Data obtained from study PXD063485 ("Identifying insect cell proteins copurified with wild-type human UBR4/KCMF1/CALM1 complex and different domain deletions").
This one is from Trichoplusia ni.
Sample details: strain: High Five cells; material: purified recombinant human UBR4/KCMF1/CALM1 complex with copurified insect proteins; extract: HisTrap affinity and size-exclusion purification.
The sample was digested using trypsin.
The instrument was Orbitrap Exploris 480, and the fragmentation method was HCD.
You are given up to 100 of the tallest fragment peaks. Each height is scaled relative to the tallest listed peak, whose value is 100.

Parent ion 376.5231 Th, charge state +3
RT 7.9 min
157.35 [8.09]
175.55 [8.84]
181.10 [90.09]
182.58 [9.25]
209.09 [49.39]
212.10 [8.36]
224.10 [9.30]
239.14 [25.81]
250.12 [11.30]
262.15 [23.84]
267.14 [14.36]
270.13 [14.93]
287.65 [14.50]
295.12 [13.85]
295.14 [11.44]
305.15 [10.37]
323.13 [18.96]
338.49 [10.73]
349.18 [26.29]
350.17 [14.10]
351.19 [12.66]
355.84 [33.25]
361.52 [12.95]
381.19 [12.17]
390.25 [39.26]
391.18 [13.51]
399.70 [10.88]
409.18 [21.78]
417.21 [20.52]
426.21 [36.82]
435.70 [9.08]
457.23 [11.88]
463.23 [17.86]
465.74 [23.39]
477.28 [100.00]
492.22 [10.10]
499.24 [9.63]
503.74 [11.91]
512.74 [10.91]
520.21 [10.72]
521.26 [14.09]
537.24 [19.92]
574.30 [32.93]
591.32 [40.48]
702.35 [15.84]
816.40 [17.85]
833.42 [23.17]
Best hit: NT[Dehydrated]PNQNSSRK (0.90)
Modified residues: dehydration on T2
Molecular formula: C44H74N18O17
Calculated mass: 1126.5479 Da
Explained intensity: 57%
Backbone bonds with an ion: 6 of 9
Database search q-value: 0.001
Protein: m7GpppN-mRNA hydrolase (LOC113493800, A0A7E5VH31)
Residues: 385-394
Organism: Trichoplusia ni
Neutral mass: 1126.547 Da
Peak labels: 181.10: int. T[Dehydrated]P | 212.10: int. PN | 239.14: y4++ | 267.14: a3 | 287.65: y5-NH3++ | 295.14: b3 | 351.19: y6-H2O++ | 381.19: a4 | 390.25: y3 | 409.18: b4 | 417.21: y7++ | 457.23: y8-NH3++ | 465.74: y8++ | 477.28: y4 | 520.21: b5-NH3 | 537.24: b5 | 574.30: y5-NH3 | 591.32: y5 | 702.35: y6-NH3 | 816.40: y7-NH3 | 833.42: y7